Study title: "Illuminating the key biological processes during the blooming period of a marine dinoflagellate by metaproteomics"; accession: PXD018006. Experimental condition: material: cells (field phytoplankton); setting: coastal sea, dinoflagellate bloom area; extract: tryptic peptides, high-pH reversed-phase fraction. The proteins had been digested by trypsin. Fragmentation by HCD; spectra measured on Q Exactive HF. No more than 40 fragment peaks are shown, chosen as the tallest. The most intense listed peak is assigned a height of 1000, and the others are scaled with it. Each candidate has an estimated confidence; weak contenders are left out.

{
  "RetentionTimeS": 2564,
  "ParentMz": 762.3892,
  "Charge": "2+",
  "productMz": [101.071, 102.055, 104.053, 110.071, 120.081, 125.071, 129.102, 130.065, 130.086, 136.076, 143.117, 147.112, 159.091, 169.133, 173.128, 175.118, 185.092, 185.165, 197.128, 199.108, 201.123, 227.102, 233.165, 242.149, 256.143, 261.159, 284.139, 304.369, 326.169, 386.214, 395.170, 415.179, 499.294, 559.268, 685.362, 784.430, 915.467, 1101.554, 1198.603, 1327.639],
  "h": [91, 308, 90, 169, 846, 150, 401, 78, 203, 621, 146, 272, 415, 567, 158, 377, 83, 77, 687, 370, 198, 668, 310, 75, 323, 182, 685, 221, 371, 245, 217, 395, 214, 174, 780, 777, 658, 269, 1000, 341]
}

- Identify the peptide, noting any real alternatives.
  VPEPWMVGELGPGR, almost certain, 99%

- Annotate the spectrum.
  102.055: Imm-E
104.053: Imm-M
159.091: Imm-W
169.133: a2
175.118: y1
197.128: b2
199.108: internal-PE-28
227.102: internal-PE
256.143: internal-PW-28
284.139: internal-PW
326.169: b3
386.214: y4
415.179: internal-PWM
499.294: y5
685.362: y7
784.430: y8
915.467: y9
1101.554: y10
1198.603: y11
1327.639: y12